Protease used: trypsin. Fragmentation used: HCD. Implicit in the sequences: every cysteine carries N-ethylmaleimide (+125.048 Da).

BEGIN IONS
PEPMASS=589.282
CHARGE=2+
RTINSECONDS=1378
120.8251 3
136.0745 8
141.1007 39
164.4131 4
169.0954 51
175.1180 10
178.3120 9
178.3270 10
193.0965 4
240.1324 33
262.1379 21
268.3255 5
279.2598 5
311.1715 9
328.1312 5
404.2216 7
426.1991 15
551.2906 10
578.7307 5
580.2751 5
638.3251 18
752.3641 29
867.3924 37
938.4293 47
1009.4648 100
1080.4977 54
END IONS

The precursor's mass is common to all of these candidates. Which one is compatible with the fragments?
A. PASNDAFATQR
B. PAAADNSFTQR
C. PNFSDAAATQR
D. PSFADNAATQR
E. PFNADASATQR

Choice B (PAAADNSFTQR). Compare the matched b and y ions: 5 for A, 13 for B, 3 for C, 3 for D and 3 for E.

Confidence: 99%
Annotated peaks:
  141.1007 a2
  169.0954 b2
  175.1180 y1
  240.1324 b3
  311.1715 b4
  404.2216 y3
  426.1991 b5
  551.2906 y4
  580.2751 parent-H2O++
  638.3251 y5
  752.3641 y6
  867.3924 y7
  938.4293 y8
  1009.4648 y9
  1080.4977 y10